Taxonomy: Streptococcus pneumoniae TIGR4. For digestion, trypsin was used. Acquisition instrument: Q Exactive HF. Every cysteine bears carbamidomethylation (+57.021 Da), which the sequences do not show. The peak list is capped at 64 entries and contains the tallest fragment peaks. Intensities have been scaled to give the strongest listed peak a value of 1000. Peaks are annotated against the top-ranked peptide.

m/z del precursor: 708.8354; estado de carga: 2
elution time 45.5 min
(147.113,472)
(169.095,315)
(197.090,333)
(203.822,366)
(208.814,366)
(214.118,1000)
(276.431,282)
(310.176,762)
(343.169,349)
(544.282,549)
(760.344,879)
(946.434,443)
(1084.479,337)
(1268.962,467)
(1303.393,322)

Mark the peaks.
y1 +K (147.113); y2 +Y (310.176); y4 +AY (544.282); y6 +TD (760.344); y8 +SV (946.434); b2 +VN (214.118); b2-NH3 (197.090)

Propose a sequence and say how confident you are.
{"VNEQSVTDAYYK": 0.99}

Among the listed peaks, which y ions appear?
y1, y2, y4, y6 and y8.